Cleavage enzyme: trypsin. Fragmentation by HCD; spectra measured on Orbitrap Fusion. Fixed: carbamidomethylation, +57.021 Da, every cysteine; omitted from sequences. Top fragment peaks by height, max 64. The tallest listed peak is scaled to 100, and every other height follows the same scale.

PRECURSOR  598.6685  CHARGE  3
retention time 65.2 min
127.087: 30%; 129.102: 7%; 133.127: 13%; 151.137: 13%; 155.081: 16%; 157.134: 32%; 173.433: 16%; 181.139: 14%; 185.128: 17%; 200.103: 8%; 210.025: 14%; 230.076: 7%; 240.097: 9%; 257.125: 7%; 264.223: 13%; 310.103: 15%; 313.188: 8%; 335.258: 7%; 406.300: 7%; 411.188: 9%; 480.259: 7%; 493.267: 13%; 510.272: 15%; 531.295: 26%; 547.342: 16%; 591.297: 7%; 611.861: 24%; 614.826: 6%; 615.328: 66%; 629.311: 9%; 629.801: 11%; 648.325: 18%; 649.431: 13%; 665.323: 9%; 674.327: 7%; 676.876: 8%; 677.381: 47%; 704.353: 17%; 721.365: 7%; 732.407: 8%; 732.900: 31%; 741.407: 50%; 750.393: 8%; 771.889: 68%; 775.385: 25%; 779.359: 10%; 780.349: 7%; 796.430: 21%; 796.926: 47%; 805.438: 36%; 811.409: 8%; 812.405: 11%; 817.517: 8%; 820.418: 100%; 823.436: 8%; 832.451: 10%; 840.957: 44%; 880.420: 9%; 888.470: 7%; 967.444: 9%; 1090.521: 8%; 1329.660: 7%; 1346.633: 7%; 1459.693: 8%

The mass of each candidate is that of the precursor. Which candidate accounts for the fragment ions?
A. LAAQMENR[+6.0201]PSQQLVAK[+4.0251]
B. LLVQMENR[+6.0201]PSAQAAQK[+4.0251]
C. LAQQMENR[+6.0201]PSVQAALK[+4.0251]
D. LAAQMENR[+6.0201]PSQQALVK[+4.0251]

Choice C (LAQQMENR[+6.0201]PSVQAALK[+4.0251]). How many b and y ions match? 4 for A, 2 for B, 13 for C and 4 for D.

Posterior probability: 99%
Ions assigned: 741.41 -> y13++ | 796.93 -> y14-NH3++ | 677.38 -> y12++ | 840.96 -> y15++ | 805.44 -> y14++ | 157.13 -> a2 | 732.90 -> y13-NH3++ | 611.86 -> y11++ | 796.43 -> y14-H2O++ | 185.13 -> b2 | 547.34 -> y10++ | 133.13 -> y1-H2O | 151.14 -> y1 | 264.22 -> y2 | 832.45 -> y15-NH3++ | 732.41 -> y13-H2O++ | 817.52 -> y8 | 313.19 -> b3 | 335.26 -> y3 | 406.30 -> y4 | 721.37 -> b13-H2O++